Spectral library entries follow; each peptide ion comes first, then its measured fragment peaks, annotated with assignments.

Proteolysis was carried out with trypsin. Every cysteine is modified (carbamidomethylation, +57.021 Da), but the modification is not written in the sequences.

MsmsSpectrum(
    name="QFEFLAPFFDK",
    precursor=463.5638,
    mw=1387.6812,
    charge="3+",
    productMz=[954.623, 926.524, 808.517, 789.435, 773.394, 755.324, 748.333, 737.503, 737.342, 736.503, 736.365, 724.377, 691.338, 666.326, 665.300, 660.317, 653.332, 653.317, 648.313, 647.312, 623.427, 556.313, 556.269, 552.243, 535.224, 525.240, 510.351, 507.219, 499.296, 477.324, 459.272, 424.184, 412.154, 409.202, 406.172, 405.175, 392.197, 389.147, 388.158, 387.165, 364.227, 352.156, 327.672, 327.186, 327.166, 288.085, 285.191, 277.127, 276.137, 262.141, 259.111, 258.127, 251.151, 245.128, 231.111, 230.134, 217.128, 216.124, 202.110, 147.115, 130.087, 120.081, 86.109, 86.095],
    rel_int=[128, 257, 85, 85, 603, 85, 299, 86, 85, 86, 171, 556, 97, 256, 215, 427, 611, 739, 311, 214, 312, 214, 953, 902, 529, 342, 366, 598, 1000, 214, 385, 279, 171, 652, 186, 863, 514, 172, 258, 389, 171, 214, 513, 256, 582, 225, 299, 385, 316, 346, 521, 215, 299, 432, 299, 256, 358, 342, 214, 299, 342, 474, 214, 299],
    ann=["", "", "", "", "", "", "", "", "", "", "b6", "y6", "", "", "", "", "y5", "", "b5-NH3", "b5-H2O", "", "", "y4", "b4", "b4-NH3", "", "", "internal PFFD", "", "", "", "internal FEF", "", "y3", "internal FEF-H2O", "b3", "internal PFF", "", "b3-NH3", "b3-H2O", "", "", "", "", "y5++", "", "", "", "b2", "y2", "b2-NH3", "b2-H2O", "", "internal PF", "", "", "", "", "", "y1", "y1-NH3", "immonium F", "", "immonium L/I"]
)
Confidence: 0.99